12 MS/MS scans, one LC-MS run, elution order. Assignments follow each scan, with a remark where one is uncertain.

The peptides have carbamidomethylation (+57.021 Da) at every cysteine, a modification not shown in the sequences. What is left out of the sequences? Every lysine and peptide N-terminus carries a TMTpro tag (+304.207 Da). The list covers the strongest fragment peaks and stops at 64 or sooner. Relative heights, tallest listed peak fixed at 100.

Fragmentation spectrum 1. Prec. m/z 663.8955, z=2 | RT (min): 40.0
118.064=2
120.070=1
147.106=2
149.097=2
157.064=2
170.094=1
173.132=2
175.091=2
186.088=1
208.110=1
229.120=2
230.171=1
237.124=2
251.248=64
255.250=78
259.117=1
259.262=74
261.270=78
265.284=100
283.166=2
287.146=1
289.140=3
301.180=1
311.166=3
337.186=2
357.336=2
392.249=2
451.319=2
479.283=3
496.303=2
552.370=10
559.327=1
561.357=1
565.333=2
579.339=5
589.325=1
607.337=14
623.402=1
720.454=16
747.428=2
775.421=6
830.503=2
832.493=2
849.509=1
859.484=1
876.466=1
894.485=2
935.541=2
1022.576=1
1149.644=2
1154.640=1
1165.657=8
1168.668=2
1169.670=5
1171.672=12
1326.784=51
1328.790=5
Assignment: SSQPATK (prob. 90%)
Formula: C45[13C]14H101N11[15N]4O18
Monoisotopic mass: 1325.7800 Da
Bond coverage: 6 of 6
Observed mass: 1325.776 Da
Explained peaks:
118.064=2 (?)
120.070=1 (?)
147.106=2 (?)
149.097=2 (?)
157.064=2 (?)
170.094=1 (?)
173.132=2 (?)
175.091=2 (?)
186.088=1 (?)
208.110=1 (?)
229.120=2 (?)
230.171=1 (?)
237.124=2 (?)
251.248=64 (?)
255.250=78 (?)
259.117=1 (?)
259.262=74 (?)
261.270=78 (?)
265.284=100 (?)
283.166=2 (?)
287.146=1 (?)
289.140=3 (?)
301.180=1 (?)
311.166=3 (?)
337.186=2 (?)
357.336=2 (?)
392.249=2 (b1)
451.319=2 (y1)
479.283=3 (b2)
496.303=2 (?)
552.370=10 (y2)
559.327=1 (?)
561.357=1 (?)
565.333=2 (?)
579.339=5 (a3)
589.325=1 (b3-H2O)
607.337=14 (b3)
623.402=1 (y3)
720.454=16 (y4)
747.428=2 (a5)
775.421=6 (b5)
830.503=2 (y5-H2O)
832.493=2 (?)
849.509=1 (?)
859.484=1 (?)
876.466=1 (b6)
894.485=2 (?)
935.541=2 (y6)
1022.576=1 (?)
1149.644=2 (?)
1154.640=1 (?)
1165.657=8 (?)
1168.668=2 (?)
1169.670=5 (?)
1171.672=12 (?)
1326.784=51 (p)
1328.790=5 (?)

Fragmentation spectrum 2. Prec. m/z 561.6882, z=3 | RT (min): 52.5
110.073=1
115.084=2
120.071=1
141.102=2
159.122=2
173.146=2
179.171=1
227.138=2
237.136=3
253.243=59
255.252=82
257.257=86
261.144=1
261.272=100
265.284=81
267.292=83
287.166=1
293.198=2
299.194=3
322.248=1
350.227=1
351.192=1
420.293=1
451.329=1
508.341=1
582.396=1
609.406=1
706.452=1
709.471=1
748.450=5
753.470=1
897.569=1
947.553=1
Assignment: QKPVVGPPPR (prob. 60%)
Observed mass: 1682.043 Da
Explained peaks:
110.073=1 (?)
115.084=2 (?)
120.071=1 (?)
141.102=2 (?)
159.122=2 (?)
173.146=2 (?)
179.171=1 (?)
227.138=2 (?)
237.136=3 (?)
253.243=59 (?)
255.252=82 (?)
257.257=86 (?)
261.144=1 (?)
261.272=100 (?)
265.284=81 (?)
267.292=83 (?)
287.166=1 (?)
293.198=2 (?)
299.194=3 (?)
322.248=1 (?)
350.227=1 (?)
351.192=1 (?)
420.293=1 (?)
451.329=1 (?)
508.341=1 (?)
582.396=1 (?)
609.406=1 (b6++)
706.452=1 (b8++)
709.471=1 (?)
748.450=5 (?)
753.470=1 (?)
897.569=1 (?)
947.553=1 (?)

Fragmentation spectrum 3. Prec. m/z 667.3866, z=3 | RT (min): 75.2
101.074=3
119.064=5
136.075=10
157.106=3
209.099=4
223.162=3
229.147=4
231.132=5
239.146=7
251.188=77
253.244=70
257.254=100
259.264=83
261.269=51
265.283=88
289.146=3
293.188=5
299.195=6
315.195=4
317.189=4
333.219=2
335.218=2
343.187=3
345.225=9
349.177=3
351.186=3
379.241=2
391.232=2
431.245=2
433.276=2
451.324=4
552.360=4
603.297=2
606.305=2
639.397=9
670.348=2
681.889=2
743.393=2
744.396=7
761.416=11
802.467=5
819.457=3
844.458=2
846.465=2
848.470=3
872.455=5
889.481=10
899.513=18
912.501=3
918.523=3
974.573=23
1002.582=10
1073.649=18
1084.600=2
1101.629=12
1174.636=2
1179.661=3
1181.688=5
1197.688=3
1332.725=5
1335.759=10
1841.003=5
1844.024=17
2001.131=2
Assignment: QRGDQLVPYSTK (prob. 90%)
Formula: C76[13C]14H148N20[15N]4O26
Monoisotopic mass: 1999.1348 Da
Bond coverage: 9 of 11
From protein: Transmembrane protein 43 (Tmem43, G3GS14)
Species: Cricetulus griseus
Observed mass: 1999.138 Da
Explained peaks:
101.074=3 (?)
119.064=5 (?)
136.075=10 (Y immonium)
157.106=3 (?)
209.099=4 (?)
223.162=3 (?)
229.147=4 (?)
231.132=5 (?)
239.146=7 (?)
251.188=77 (?)
253.244=70 (?)
257.254=100 (?)
259.264=83 (?)
261.269=51 (?)
265.283=88 (?)
289.146=3 (?)
293.188=5 (?)
299.195=6 (?)
315.195=4 (?)
317.189=4 (?)
333.219=2 (?)
335.218=2 (?)
343.187=3 (?)
345.225=9 (?)
349.177=3 (?)
351.186=3 (?)
379.241=2 (?)
391.232=2 (?)
431.245=2 (?)
433.276=2 (b1)
451.324=4 (y1)
552.360=4 (y2)
603.297=2 (?)
606.305=2 (?)
639.397=9 (y3)
670.348=2 (?)
681.889=2 (?)
743.393=2 (?)
744.396=7 (b4-NH3)
761.416=11 (b4)
802.467=5 (y4)
819.457=3 (?)
844.458=2 (?)
846.465=2 (?)
848.470=3 (?)
872.455=5 (b5-NH3)
889.481=10 (b5)
899.513=18 (y5)
912.501=3 (?)
918.523=3 (?)
974.573=23 (a6)
1002.582=10 (b6)
1073.649=18 (?)
1084.600=2 (b7-NH3)
1101.629=12 (b7)
1174.636=2 (?)
1179.661=3 (?)
1181.688=5 (?)
1197.688=3 (?)
1332.725=5 (?)
1335.759=10 (?)
1841.003=5 (?)
1844.024=17 (?)
2001.131=2 (?)

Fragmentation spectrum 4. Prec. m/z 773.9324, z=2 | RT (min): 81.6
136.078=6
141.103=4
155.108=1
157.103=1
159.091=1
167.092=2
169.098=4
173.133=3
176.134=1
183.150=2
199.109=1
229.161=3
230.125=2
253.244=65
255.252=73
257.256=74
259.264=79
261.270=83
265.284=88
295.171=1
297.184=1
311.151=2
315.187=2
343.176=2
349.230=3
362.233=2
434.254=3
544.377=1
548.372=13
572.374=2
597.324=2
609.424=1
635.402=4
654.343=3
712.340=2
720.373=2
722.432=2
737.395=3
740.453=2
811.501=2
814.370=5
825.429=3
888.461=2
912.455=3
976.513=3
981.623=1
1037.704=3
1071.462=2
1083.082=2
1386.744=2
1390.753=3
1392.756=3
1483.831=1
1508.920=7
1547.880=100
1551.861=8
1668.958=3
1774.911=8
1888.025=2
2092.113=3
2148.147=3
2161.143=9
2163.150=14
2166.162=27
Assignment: DYELSPSK (prob. 85%) or DYELSSPK (prob. 5%)
Formula: C57[13C]14H113N11[15N]4O22
Monoisotopic mass: 1545.8536 Da
Bond coverage: 3 of 7
From protein: Cathepsin D (Ctsd, G3I4W7)
Species: Cricetulus griseus
Observed mass: 1545.850 Da
Explained peaks, taking the likeliest candidate:
136.078=6 (Y immonium)
141.103=4 (?)
155.108=1 (?)
157.103=1 (?)
159.091=1 (?)
167.092=2 (?)
169.098=4 (?)
173.133=3 (?)
176.134=1 (?)
183.150=2 (?)
199.109=1 (?)
229.161=3 (?)
230.125=2 (?)
253.244=65 (?)
255.252=73 (?)
257.256=74 (?)
259.264=79 (?)
261.270=83 (?)
265.284=88 (?)
295.171=1 (?)
297.184=1 (?)
311.151=2 (?)
315.187=2 (?)
343.176=2 (?)
349.230=3 (?)
362.233=2 (?)
434.254=3 (?)
544.377=1 (?)
548.372=13 (?)
572.374=2 (?)
597.324=2 (?)
609.424=1 (?)
635.402=4 (y3)
654.343=3 (?)
712.340=2 (b3)
720.373=2 (?)
722.432=2 (y4)
737.395=3 (?)
740.453=2 (?)
811.501=2 (?)
814.370=5 (?)
825.429=3 (b4)
888.461=2 (?)
912.455=3 (b5)
976.513=3 (?)
981.623=1 (?)
1037.704=3 (?)
1071.462=2 (?)
1083.082=2 (?)
1386.744=2 (?)
1390.753=3 (?)
1392.756=3 (?)
1483.831=1 (?)
1508.920=7 (?)
1547.880=100 (?)
1551.861=8 (?)
1668.958=3 (?)
1774.911=8 (?)
1888.025=2 (?)
2092.113=3 (?)
2148.147=3 (?)
2161.143=9 (?)
2163.150=14 (?)
2166.162=27 (?)

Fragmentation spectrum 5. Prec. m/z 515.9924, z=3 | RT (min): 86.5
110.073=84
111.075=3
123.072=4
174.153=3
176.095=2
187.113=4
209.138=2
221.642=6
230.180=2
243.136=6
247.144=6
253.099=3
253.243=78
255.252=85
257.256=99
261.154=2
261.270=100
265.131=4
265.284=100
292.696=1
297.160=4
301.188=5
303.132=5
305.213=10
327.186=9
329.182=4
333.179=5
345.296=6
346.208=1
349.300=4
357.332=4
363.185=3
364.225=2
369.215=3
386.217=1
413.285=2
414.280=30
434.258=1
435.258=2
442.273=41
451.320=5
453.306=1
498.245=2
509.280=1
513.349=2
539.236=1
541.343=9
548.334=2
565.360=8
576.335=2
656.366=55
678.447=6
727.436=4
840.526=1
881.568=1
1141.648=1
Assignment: HVDVLINK (prob. 98%)
Formula: C58[13C]14H122N14[15N]4O18
Monoisotopic mass: 1544.9536 Da
Bond coverage: 6 of 7
From protein: Sterol carrier protein 2 (Scp2, G3GW11)
Species: Cricetulus griseus
Observed mass: 1544.955 Da
Explained peaks:
110.073=84 (H immonium)
111.075=3 (H immonium isotope)
123.072=4 (?)
174.153=3 (?)
176.095=2 (?)
187.113=4 (?)
209.138=2 (?)
221.642=6 (b1++)
230.180=2 (?)
243.136=6 (?)
247.144=6 (?)
253.099=3 (?)
253.243=78 (?)
255.252=85 (?)
257.256=99 (?)
261.154=2 (?)
261.270=100 (?)
265.131=4 (?)
265.284=100 (?)
292.696=1 (?)
297.160=4 (?)
301.188=5 (?)
303.132=5 (?)
305.213=10 (intact tag)
327.186=9 (?)
329.182=4 (?)
333.179=5 (?)
345.296=6 (?)
346.208=1 (?)
349.300=4 (?)
357.332=4 (?)
363.185=3 (?)
364.225=2 (?)
369.215=3 (b4-H2O++)
386.217=1 (?)
413.285=2 (?)
414.280=30 (a1)
434.258=1 (?)
435.258=2 (?)
442.273=41 (b1)
451.320=5 (y1)
453.306=1 (?)
498.245=2 (?)
509.280=1 (?)
513.349=2 (a2)
539.236=1 (?)
541.343=9 (b2)
548.334=2 (b7++)
565.360=8 (y2)
576.335=2 (?)
656.366=55 (b3)
678.447=6 (y3)
727.436=4 (?)
840.526=1 (?)
881.568=1 (?)
1141.648=1 (?)

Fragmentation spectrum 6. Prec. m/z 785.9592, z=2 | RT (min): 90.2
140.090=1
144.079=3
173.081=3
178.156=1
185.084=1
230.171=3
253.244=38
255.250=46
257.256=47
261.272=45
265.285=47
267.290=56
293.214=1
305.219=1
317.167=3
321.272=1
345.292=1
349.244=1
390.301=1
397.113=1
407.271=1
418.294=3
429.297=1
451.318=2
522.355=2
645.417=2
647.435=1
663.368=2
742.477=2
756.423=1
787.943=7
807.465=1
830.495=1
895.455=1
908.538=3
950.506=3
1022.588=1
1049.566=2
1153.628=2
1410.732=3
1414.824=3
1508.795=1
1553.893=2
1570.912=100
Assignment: LMNSAEVAK (prob. 90%)
Formula: C56[13C]14H121N13[15N]4O20S
Monoisotopic mass: 1569.9046 Da
Bond coverage: 6 of 8
From protein: Heat shock 70 kDa protein 14 (Hspa14, A0A8C2LPY7)
Species: Cricetulus griseus
Observed mass: 1569.904 Da
Explained peaks:
140.090=1 (?)
144.079=3 (?)
173.081=3 (?)
178.156=1 (?)
185.084=1 (?)
230.171=3 (?)
253.244=38 (?)
255.250=46 (?)
257.256=47 (?)
261.272=45 (?)
265.285=47 (?)
267.290=56 (?)
293.214=1 (?)
305.219=1 (?)
317.167=3 (?)
321.272=1 (?)
345.292=1 (?)
349.244=1 (?)
390.301=1 (a1)
397.113=1 (?)
407.271=1 (?)
418.294=3 (b1)
429.297=1 (?)
451.318=2 (y1)
522.355=2 (y2)
645.417=2 (?)
647.435=1 (?)
663.368=2 (?)
742.477=2 (?)
756.423=1 (?)
787.943=7 (?)
807.465=1 (?)
830.495=1 (?)
895.455=1 (?)
908.538=3 (y6)
950.506=3 (b6)
1022.588=1 (y7)
1049.566=2 (b7)
1153.628=2 (y8)
1410.732=3 (?)
1414.824=3 (?)
1508.795=1 (?)
1553.893=2 (?)
1570.912=100 (p)

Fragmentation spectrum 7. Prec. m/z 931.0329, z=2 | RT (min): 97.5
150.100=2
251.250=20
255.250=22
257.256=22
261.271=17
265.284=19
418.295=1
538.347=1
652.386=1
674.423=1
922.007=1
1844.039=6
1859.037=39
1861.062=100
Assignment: LQQTYSALNSK (prob. 90%)
Formula: C70[13C]14H139N17[15N]4O25
Monoisotopic mass: 1860.0602 Da
Bond coverage: 4 of 10
Observed mass: 1860.051 Da
Explained peaks:
150.100=2 (?)
251.250=20 (?)
255.250=22 (?)
257.256=22 (?)
261.271=17 (?)
265.284=19 (?)
418.295=1 (b1)
538.347=1 (y2)
652.386=1 (y3)
674.423=1 (b3)
922.007=1 (?)
1844.039=6 (?)
1859.037=39 (?)
1861.062=100 (p)

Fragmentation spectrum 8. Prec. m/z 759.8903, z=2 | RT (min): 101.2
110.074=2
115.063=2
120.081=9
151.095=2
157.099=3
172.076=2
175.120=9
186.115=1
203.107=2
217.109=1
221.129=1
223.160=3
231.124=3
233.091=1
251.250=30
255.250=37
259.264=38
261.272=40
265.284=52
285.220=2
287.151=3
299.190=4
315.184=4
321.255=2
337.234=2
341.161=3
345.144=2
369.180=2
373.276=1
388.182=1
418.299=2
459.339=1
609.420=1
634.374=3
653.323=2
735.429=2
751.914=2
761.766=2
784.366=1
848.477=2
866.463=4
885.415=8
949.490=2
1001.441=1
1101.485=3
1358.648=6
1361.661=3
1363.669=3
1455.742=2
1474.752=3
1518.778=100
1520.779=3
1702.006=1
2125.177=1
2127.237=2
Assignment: LTDTMTFTER (prob. 90%)
Formula: C59[13C]7H108N14[15N]2O22S
Monoisotopic mass: 1517.7720 Da
Bond coverage: 5 of 9
Observed mass: 1517.766 Da
Explained peaks:
110.074=2 (?)
115.063=2 (?)
120.081=9 (F immonium)
151.095=2 (?)
157.099=3 (?)
172.076=2 (?)
175.120=9 (y1)
186.115=1 (?)
203.107=2 (?)
217.109=1 (?)
221.129=1 (?)
223.160=3 (?)
231.124=3 (?)
233.091=1 (?)
251.250=30 (?)
255.250=37 (?)
259.264=38 (?)
261.272=40 (?)
265.284=52 (?)
285.220=2 (?)
287.151=3 (?)
299.190=4 (?)
315.184=4 (?)
321.255=2 (?)
337.234=2 (?)
341.161=3 (?)
345.144=2 (?)
369.180=2 (?)
373.276=1 (?)
388.182=1 (y3-NH3)
418.299=2 (b1)
459.339=1 (?)
609.420=1 (?)
634.374=3 (b3)
653.323=2 (y5)
735.429=2 (b4)
751.914=2 (?)
761.766=2 (?)
784.366=1 (y6)
848.477=2 (?)
866.463=4 (b5)
885.415=8 (y7)
949.490=2 (?)
1001.441=1 (?)
1101.485=3 (y9)
1358.648=6 (?)
1361.661=3 (?)
1363.669=3 (?)
1455.742=2 (?)
1474.752=3 (?)
1518.778=100 (p)
1520.779=3 (?)
1702.006=1 (?)
2125.177=1 (?)
2127.237=2 (?)

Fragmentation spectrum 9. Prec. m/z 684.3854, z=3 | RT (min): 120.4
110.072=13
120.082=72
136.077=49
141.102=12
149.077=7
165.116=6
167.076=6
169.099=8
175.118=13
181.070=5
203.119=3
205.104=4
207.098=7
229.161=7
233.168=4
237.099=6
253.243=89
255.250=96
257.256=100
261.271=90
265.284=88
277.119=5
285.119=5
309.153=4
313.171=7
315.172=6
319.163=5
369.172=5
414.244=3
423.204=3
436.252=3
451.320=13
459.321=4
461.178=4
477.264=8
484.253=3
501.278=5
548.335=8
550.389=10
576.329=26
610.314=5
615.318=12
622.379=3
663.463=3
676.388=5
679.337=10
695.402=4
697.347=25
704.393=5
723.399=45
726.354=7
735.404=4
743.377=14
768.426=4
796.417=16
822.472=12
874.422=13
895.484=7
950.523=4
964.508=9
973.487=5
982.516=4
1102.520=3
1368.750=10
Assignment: MSSSVVSYQDLVK (prob. 90%)
Formula: C78[13C]14H153N17[15N]4O28S
Monoisotopic mass: 2050.1266 Da
Bond coverage: 9 of 12
From protein: Protein zwilch (Zwilch, A0A8C2MFH8)
Species: Cricetulus griseus
Observed mass: 2050.134 Da
Explained peaks:
110.072=13 (?)
120.082=72 (?)
136.077=49 (Y immonium)
141.102=12 (?)
149.077=7 (?)
165.116=6 (?)
167.076=6 (?)
169.099=8 (?)
175.118=13 (?)
181.070=5 (?)
203.119=3 (?)
205.104=4 (?)
207.098=7 (?)
229.161=7 (?)
233.168=4 (?)
237.099=6 (?)
253.243=89 (?)
255.250=96 (?)
257.256=100 (?)
261.271=90 (?)
265.284=88 (?)
277.119=5 (?)
285.119=5 (?)
309.153=4 (?)
313.171=7 (?)
315.172=6 (?)
319.163=5 (?)
369.172=5 (?)
414.244=3 (?)
423.204=3 (?)
436.252=3 (b1)
451.320=13 (y1)
459.321=4 (?)
461.178=4 (?)
477.264=8 (?)
484.253=3 (?)
501.278=5 (?)
548.335=8 (?)
550.389=10 (y2)
576.329=26 (?)
610.314=5 (b3)
615.318=12 (?)
622.379=3 (?)
663.463=3 (y3)
676.388=5 (?)
679.337=10 (b4-H2O)
695.402=4 (?)
697.347=25 (b4)
704.393=5 (?)
723.399=45 (?)
726.354=7 (?)
735.404=4 (?)
743.377=14 (?)
768.426=4 (a5)
796.417=16 (b5)
822.472=12 (?)
874.422=13 (?)
895.484=7 (b6)
950.523=4 (?)
964.508=9 (b7-H2O)
973.487=5 (?)
982.516=4 (b7)
1102.520=3 (?)
1368.750=10 (?)

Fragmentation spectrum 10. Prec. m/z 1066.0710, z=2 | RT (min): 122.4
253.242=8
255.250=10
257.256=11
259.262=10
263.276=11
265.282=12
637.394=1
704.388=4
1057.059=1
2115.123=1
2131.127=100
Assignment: NGLDPDTSYNIWK (prob. 60%)
Observed mass: 2130.127 Da
Explained peaks:
253.242=8 (?)
255.250=10 (?)
257.256=11 (?)
259.262=10 (?)
263.276=11 (?)
265.282=12 (?)
637.394=1 (y2)
704.388=4 (b4)
1057.059=1 (p-H2O++)
2115.123=1 (?)
2131.127=100 (p)

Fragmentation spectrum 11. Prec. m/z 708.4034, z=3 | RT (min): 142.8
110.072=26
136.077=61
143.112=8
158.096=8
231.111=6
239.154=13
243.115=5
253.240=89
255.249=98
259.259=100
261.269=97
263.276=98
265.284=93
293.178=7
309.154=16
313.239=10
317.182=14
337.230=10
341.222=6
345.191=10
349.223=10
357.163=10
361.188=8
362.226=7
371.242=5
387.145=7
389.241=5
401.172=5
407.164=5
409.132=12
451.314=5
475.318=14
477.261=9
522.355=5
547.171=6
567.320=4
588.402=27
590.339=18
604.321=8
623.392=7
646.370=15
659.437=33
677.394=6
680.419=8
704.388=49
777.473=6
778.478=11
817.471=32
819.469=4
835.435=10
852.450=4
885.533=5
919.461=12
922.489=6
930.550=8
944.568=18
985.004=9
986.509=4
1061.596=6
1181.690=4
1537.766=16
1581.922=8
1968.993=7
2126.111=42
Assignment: GDINLLMLGDPGTAK (prob. 90%)
Formula: C81[13C]14H161N19[15N]4O28S
Monoisotopic mass: 2122.1953 Da
Bond coverage: 11 of 14
Observed mass: 2122.188 Da
Explained peaks:
110.072=26 (?)
136.077=61 (?)
143.112=8 (?)
158.096=8 (?)
231.111=6 (?)
239.154=13 (?)
243.115=5 (?)
253.240=89 (?)
255.249=98 (?)
259.259=100 (?)
261.269=97 (?)
263.276=98 (?)
265.284=93 (?)
293.178=7 (?)
309.154=16 (?)
313.239=10 (?)
317.182=14 (?)
337.230=10 (?)
341.222=6 (?)
345.191=10 (?)
349.223=10 (?)
357.163=10 (?)
361.188=8 (?)
362.226=7 (?)
371.242=5 (?)
387.145=7 (?)
389.241=5 (y5++)
401.172=5 (?)
407.164=5 (?)
409.132=12 (?)
451.314=5 (y1)
475.318=14 (?)
477.261=9 (b2)
522.355=5 (y2)
547.171=6 (?)
567.320=4 (?)
588.402=27 (?)
590.339=18 (b3)
604.321=8 (?)
623.392=7 (y3)
646.370=15 (?)
659.437=33 (?)
677.394=6 (?)
680.419=8 (y4)
704.388=49 (b4)
777.473=6 (y5)
778.478=11 (?)
817.471=32 (b5)
819.469=4 (?)
835.435=10 (?)
852.450=4 (?)
885.533=5 (?)
919.461=12 (?)
922.489=6 (?)
930.550=8 (b6)
944.568=18 (?)
985.004=9 (?)
986.509=4 (?)
1061.596=6 (b7)
1181.690=4 (?)
1537.766=16 (?)
1581.922=8 (?)
1968.993=7 (?)
2126.111=42 (?)

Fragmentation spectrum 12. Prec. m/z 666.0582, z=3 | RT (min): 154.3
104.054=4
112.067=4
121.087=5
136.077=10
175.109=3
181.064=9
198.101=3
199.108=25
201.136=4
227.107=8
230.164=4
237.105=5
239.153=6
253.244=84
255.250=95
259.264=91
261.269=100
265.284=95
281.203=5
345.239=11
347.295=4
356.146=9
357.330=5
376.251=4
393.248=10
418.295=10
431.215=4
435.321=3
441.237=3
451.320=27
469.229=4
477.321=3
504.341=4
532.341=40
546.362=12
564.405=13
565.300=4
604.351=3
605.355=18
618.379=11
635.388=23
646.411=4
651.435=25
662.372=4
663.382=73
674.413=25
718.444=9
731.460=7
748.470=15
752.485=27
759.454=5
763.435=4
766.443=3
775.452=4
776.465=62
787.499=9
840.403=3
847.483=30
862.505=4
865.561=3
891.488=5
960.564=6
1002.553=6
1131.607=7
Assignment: LNMLPEEITSLK (prob. 99%)
Formula: C77[13C]14H156N16[15N]4O26S
Monoisotopic mass: 1995.1571 Da
Bond coverage: 10 of 11
Observed mass: 1995.153 Da
Explained peaks:
104.054=4 (M immonium)
112.067=4 (?)
121.087=5 (?)
136.077=10 (?)
175.109=3 (?)
181.064=9 (?)
198.101=3 (?)
199.108=25 (?)
201.136=4 (?)
227.107=8 (?)
230.164=4 (?)
237.105=5 (?)
239.153=6 (?)
253.244=84 (?)
255.250=95 (?)
259.264=91 (?)
261.269=100 (?)
265.284=95 (?)
281.203=5 (?)
345.239=11 (?)
347.295=4 (?)
356.146=9 (internal-PEE)
357.330=5 (?)
376.251=4 (?)
393.248=10 (?)
418.295=10 (b1)
431.215=4 (internal-EITS)
435.321=3 (?)
441.237=3 (?)
451.320=27 (y1)
469.229=4 (internal-LPEE)
477.321=3 (?)
504.341=4 (a2)
532.341=40 (b2)
546.362=12 (?)
564.405=13 (y2)
565.300=4 (?)
604.351=3 (?)
605.355=18 (?)
618.379=11 (?)
635.388=23 (a3)
646.411=4 (?)
651.435=25 (y3)
662.372=4 (?)
663.382=73 (b3)
674.413=25 (?)
718.444=9 (?)
731.460=7 (?)
748.470=15 (a4)
752.485=27 (y4)
759.454=5 (?)
763.435=4 (?)
766.443=3 (?)
775.452=4 (?)
776.465=62 (b4)
787.499=9 (?)
840.403=3 (?)
847.483=30 (?)
862.505=4 (?)
865.561=3 (y5)
891.488=5 (?)
960.564=6 (?)
1002.553=6 (b6)
1131.607=7 (b7)

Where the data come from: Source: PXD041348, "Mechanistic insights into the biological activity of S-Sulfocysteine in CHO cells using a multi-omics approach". Sample origin: Cricetulus griseus. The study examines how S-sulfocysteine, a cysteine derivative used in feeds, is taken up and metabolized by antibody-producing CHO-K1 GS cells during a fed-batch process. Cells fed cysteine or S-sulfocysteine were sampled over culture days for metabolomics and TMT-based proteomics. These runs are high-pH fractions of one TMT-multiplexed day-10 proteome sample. Sample conditions: run type: fraction series; strain: CHO-K1 GS; material: cells; extract: tryptic peptides, high pH reversed-phase fraction; fraction: fraction 3. Digestion protease: trypsin. Spectra were acquired on timsTOF Pro.